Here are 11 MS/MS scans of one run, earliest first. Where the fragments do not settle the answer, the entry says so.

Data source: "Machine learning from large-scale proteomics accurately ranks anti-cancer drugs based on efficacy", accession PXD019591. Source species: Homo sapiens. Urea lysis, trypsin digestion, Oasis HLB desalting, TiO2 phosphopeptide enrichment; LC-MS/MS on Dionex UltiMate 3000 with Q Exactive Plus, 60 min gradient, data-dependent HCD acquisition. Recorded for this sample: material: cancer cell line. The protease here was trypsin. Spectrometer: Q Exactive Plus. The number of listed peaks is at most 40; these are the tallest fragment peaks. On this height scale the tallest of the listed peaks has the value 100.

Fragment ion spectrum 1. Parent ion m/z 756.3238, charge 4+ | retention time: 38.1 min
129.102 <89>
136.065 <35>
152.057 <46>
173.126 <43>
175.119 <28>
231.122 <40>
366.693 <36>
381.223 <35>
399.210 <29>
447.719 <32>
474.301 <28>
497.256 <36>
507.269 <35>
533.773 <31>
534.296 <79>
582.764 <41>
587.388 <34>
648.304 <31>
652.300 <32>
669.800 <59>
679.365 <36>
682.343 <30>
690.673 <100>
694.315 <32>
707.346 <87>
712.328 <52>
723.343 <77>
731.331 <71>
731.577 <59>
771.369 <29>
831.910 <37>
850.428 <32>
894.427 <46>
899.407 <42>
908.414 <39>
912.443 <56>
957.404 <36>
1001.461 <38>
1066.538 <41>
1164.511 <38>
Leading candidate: KHTEDTISVASS(ph)LHSSPPAS(ph)PQGS(ph)PHK
Reliability: 25%
Next best: KHTEDTISVASSLHSS(ph)PPAS(ph)PQGS(ph)PHK [25%]; KHTEDTISVAS(ph)SLHSSPPAS(ph)PQGS(ph)PHK [25%]; KHTEDTIS(ph)VASSLHSSPPAS(ph)PQGS(ph)PHK [10%]
Ion assignments, assuming the first: 381.223 [y3], 712.328 [b6], 912.443 [b8], 652.300 [b18^3], 129.102 [y1-H2O], 507.269 [y5-H3PO4], 366.693 [y7-H3PO4^2], 1164.511 [y11-H3PO4], 582.764 [y11-H3PO4^2], 669.800 [y13-H3PO4^2], 957.404 [y18-H3PO4^2], 694.315 [b6-H2O], 894.427 [b8-H2O], 447.719 [b8-H2O^2], 497.256 [b9-H2O^2], 831.910 [b16-H3PO4^2]

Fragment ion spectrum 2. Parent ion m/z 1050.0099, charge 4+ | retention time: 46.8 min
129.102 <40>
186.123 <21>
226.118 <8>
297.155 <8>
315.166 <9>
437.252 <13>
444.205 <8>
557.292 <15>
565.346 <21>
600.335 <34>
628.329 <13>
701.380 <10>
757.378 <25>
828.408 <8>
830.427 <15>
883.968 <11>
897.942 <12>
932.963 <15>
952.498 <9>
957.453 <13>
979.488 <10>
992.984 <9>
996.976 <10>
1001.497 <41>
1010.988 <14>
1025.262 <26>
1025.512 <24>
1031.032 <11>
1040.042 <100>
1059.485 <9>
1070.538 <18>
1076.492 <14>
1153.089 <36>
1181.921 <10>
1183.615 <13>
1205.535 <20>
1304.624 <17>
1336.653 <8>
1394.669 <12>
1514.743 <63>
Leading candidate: QPAPFSDEIEVDFSKPYVRVTM(ox)EEASRGTPC(cam)ERPVR via the M+1 peak
Reliability: 60%
Next best: n/a
Ion assignments: 186.123 [y3^2], 1514.743 [y13], 226.118 [b2], 297.155 [b3]

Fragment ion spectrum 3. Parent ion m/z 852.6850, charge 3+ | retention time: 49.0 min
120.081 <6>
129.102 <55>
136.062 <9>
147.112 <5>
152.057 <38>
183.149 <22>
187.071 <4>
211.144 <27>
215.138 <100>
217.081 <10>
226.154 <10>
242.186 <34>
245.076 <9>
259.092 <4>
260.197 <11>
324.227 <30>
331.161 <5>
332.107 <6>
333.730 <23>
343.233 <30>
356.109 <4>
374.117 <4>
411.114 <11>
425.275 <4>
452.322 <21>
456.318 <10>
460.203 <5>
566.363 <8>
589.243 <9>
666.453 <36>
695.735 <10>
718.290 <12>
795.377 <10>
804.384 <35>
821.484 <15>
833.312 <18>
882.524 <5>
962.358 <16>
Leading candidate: SKDEEEDEES(ph)DDADDTPILKPV
Reliability: 90%
Next best: SKDEEEDEESDDADDT(ph)PILKPV [10%]
Ion assignments, assuming the first: 215.138 [y2], 343.233 [y3], 456.318 [y4], 666.453 [y6], 333.730 [y6^2], 882.524 [y8], 331.161 [b3], 460.203 [b4], 589.243 [b5], 718.290 [b6], 833.312 [b7], 962.358 [b8], 695.735 [b12-H3PO4^2], 183.149 [PI-CO internal], 187.071 [DA internal], 211.144 [PI internal], 217.081 [DT internal], 226.154 [KP internal], 242.186 [LK internal], 245.076 [DE internal], 259.092 [EE internal], 324.227 [PIL internal], 332.107 [DDT internal], 356.109 [DEE-H2O internal], 374.117 [DEE internal], 425.275 [TPIL internal], 452.322 [PILK internal]

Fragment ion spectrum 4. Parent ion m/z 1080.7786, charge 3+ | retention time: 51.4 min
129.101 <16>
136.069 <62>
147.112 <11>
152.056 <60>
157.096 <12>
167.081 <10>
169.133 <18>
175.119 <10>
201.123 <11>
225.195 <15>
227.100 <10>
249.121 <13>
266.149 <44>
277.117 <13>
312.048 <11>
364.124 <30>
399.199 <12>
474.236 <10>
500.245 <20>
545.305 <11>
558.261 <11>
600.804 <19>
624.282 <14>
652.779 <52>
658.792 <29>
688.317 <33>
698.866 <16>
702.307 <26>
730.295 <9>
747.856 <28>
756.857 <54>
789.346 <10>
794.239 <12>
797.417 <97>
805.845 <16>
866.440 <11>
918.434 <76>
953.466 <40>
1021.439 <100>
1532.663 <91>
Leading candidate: SLGYHGSSYS(ph)PEGVEPVS(ph)PVS(ph)SPSLTHDK
Reliability: 85%
Next best: SLGYHGS(ph)SYSPEGVEPVS(ph)PVS(ph)SPSLTHDK [5%]
Ion assignments, assuming the first: 147.112 [y1], 399.199 [y3], 500.245 [y4], 797.417 [y7], 624.282 [y11^2], 805.845 [y14^2], 201.123 [b2], 558.261 [b5], 702.307 [b7], 789.346 [b8], 129.101 [y1-H2O], 866.440 [y8-H2O], 953.466 [y9-H3PO4], 658.792 [y12-H3PO4^2], 756.857 [y14-H3PO4^2], 1021.439 [b10-H3PO4], 652.779 [b13-H3PO4^2], 1532.663 [b15-H3PO4], 157.096 [GV internal], 227.100 [PE internal], 364.124 [PVS(ph) internal]

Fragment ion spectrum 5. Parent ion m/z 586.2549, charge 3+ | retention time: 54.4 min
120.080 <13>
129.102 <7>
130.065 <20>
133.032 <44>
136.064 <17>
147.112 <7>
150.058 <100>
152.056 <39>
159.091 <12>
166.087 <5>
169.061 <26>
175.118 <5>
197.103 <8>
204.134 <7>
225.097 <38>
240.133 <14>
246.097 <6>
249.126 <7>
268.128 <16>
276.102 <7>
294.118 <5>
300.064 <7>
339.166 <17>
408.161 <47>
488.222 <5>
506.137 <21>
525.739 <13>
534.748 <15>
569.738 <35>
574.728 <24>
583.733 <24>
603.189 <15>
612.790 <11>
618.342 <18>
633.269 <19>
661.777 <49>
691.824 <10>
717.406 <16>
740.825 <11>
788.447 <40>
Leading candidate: HSS(ph)NPPLESHVGWVM
Reliability: 90%
Next best: HS(ph)SNPPLESHVGWVM [5%]
Ion assignments, assuming the first: 150.058 [y1], 249.126 [y2], 225.097 [b2], 506.137 [b4], 603.189 [b5], 583.733 [b10^2], 633.269 [b11^2], 661.777 [b12^2], 294.118 [b3-H3PO4], 408.161 [b4-H3PO4], 534.748 [b10-H3PO4^2], 574.728 [b10-H2O^2], 612.790 [b12-H3PO4^2], 197.103 [a2], 159.091 [Imm-W]

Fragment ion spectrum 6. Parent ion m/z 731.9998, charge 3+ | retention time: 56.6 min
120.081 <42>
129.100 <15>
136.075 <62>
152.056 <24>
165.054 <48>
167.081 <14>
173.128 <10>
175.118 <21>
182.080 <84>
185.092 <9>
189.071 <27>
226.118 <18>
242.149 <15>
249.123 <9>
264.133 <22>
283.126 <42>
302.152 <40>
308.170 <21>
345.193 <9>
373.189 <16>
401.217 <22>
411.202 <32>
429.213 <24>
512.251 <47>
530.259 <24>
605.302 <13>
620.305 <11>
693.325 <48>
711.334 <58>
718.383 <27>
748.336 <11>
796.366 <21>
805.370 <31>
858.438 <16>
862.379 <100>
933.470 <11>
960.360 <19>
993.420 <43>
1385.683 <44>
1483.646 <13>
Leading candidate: LGHPEALSAGTGS(ph)PQPPSFTY
Reliability: 80%
Next best: LGHPEALSAGT(ph)GSPQPPSFTY [5%]
Ion assignments, assuming the first: 182.080 [y1], 283.126 [y2], 711.334 [y6], 308.170 [b3], 605.302 [b6], 718.383 [b7], 933.470 [b10], 1483.646 [b15], 693.325 [y6-H2O], 858.438 [b9-H2O], 1385.683 [b15-H3PO4], 167.081 [PS-H2O internal], 185.092 [PS internal], 226.118 [PQ internal], 249.123 [FT internal], 429.213 [PPSF internal], 530.259 [PPSFT internal], 120.081 [Imm-F], 136.075 [Imm-Y]

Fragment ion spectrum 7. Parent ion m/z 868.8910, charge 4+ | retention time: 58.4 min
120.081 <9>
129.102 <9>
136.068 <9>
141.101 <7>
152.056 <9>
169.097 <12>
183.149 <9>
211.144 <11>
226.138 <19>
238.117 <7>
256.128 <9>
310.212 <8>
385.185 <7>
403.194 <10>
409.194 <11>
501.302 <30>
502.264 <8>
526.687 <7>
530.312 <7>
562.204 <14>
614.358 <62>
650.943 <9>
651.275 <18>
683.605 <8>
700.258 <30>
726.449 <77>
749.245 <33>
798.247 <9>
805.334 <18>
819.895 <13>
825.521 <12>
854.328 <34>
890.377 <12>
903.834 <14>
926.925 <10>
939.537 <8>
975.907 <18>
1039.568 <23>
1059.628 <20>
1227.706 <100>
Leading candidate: RHDS(ph)S(ph)GSGHS(ph)AFEPLVANGVPASFVPKPGSLK
Reliability: 25%
Next best: RHDS(ph)SGS(ph)GHS(ph)AFEPLVANGVPASFVPKPGSLK [25%]; RHDSS(ph)GS(ph)GHS(ph)AFEPLVANGVPASFVPKPGSLK [20%]; RHDS(ph)S(ph)GS(ph)GHSAFEPLVANGVPASFVPKPGSLK [15%]
Ion assignments, assuming the first: 501.302 [y5], 726.449 [y7], 825.521 [y8], 1059.628 [y10], 530.312 [y10^2], 1227.706 [y12], 614.358 [y12^2], 939.537 [y19^2], 409.194 [b3], 129.102 [y1-H2O], 749.245 [b13-H3PO4^2], 141.101 [PA-CO internal], 169.097 [PA internal], 183.149 [PL-CO internal], 211.144 [PL internal], 238.117 [PAS-H2O internal], 256.128 [PAS internal], 310.212 [PLV internal], 403.194 [PASF internal], 502.264 [PASFV internal], 120.081 [Imm-F]

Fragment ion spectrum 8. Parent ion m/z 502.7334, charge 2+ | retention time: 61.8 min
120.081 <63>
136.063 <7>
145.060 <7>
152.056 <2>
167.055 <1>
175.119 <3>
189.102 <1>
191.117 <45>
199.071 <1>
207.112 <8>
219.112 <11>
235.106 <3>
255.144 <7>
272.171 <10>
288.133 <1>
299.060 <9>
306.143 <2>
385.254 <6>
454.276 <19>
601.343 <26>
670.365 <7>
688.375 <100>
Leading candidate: AFSFS(ph)LPR
Reliability: 99%
Next best: n/a
Ion assignments: 175.119 [y1], 272.171 [y2], 385.254 [y3], 219.112 [b2], 306.143 [b3], 255.144 [y2-NH3], 454.276 [y4-H3PO4], 601.343 [y5-H3PO4], 688.375 [y6-H3PO4], 288.133 [b3-H2O], 191.117 [a2], 207.112 [FS-CO internal], 235.106 [FS internal], 120.081 [Imm-F]

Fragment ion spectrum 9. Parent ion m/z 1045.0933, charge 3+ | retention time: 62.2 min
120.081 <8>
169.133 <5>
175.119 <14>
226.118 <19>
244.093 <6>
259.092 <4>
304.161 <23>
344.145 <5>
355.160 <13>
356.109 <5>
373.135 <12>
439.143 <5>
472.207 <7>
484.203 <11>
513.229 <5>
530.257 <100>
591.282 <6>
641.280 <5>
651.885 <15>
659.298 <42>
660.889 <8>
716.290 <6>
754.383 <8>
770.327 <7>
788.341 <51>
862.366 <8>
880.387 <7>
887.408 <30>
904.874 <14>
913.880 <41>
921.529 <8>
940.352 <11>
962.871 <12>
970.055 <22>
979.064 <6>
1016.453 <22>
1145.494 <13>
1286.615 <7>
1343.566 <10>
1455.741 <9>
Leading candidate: QDEVFGGFVTEPQEES(ph)EEEVEEPEER
Reliability: 99%
Next best: n/a
Ion assignments: 175.119 [y1], 304.161 [y2], 530.257 [y4], 659.298 [y5], 788.341 [y6], 887.408 [y7], 1016.453 [y8], 1145.494 [y9], 962.871 [y15^2], 244.093 [b2], 373.135 [b3], 472.207 [b4], 880.387 [b8], 513.229 [y4-NH3], 770.327 [y6-H2O], 1343.566 [y11-H3PO4], 913.880 [y15-H3PO4^2], 356.109 [b3-NH3], 716.290 [b7-NH3], 862.366 [b8-H2O], 226.118 [PQ internal], 259.092 [EE internal], 344.145 [DEV internal], 355.160 [EPQ internal], 484.203 [EPQE internal], 120.081 [Imm-F]

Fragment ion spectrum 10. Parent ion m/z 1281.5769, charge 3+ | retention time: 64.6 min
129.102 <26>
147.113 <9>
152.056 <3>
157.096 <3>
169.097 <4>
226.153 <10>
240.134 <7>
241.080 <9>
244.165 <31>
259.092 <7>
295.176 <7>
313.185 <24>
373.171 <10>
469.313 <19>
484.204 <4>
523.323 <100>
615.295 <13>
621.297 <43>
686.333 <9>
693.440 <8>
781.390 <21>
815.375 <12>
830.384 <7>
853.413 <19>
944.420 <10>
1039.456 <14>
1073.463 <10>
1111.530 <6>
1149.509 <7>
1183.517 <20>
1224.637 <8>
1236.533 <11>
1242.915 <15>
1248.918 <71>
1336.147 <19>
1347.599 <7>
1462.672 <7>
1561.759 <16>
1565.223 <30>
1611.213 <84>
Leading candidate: KEDLEAEEEYSSLC(cam)ELLGSPEQRPGMQDPLS(ph)PK via the M+1 peak
Reliability: 90%
Next best: n/a
Ion assignments: 147.113 [y1], 244.165 [y2], 621.297 [y5], 1149.509 [y10], 830.384 [y14^2], 373.171 [b3], 615.295 [b5], 686.333 [b6], 815.375 [b7], 944.420 [b8], 1073.463 [b9], 1236.533 [b10], 1611.213 [b28^2], 129.102 [y1-H2O], 226.153 [y2-H2O], 313.185 [y3-H3PO4], 157.096 [y3-H3PO4^2], 523.323 [y5-H3PO4], 1561.759 [y14-H3PO4], 781.390 [y14-H3PO4^2], 853.413 [y16-H3PO4^2], 1336.147 [y24-H3PO4^2], 1565.223 [y28-H3PO4^2], 240.134 [b2-H2O], 1039.456 [b18-H2O^2], 241.080 [EE-H2O internal], 259.092 [EE internal]

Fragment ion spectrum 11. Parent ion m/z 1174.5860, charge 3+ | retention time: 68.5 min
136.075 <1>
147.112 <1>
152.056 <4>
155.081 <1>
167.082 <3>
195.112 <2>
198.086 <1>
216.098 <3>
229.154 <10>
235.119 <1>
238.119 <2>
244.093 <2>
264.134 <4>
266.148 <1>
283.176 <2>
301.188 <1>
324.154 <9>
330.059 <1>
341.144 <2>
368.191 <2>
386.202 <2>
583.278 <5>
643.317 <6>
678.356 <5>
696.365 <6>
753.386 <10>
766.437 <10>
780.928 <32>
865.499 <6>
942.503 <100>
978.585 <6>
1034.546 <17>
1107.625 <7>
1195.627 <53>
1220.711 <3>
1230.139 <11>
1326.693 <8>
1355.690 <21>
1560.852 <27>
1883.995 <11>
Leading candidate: GGTLGGGTLGPPS(ph)PPGAPSPPEPGGEIELVFRPHPL
Reliability: 90%
Next best: n/a
Ion assignments: 229.154 [y2], 766.437 [y6], 865.499 [y7], 978.585 [y8], 1107.625 [y9], 1220.711 [y10], 1560.852 [y14], 780.928 [y14^2], 1883.995 [y17], 942.503 [y17^2], 1034.546 [y19^2], 1195.627 [y23^2], 216.098 [b3], 386.202 [b5], 1230.139 [y24-H3PO4^2], 1355.690 [y27-H3PO4^2], 198.086 [b3-H2O], 368.191 [b5-H2O], 583.278 [b8-H2O], 696.365 [b9-H2O], 753.386 [b10-H2O], 155.081 [GP internal], 195.112 [PP internal], 235.119 [PH internal], 244.093 [GGE internal], 324.154 [PPE internal], 341.144 [EPGG internal]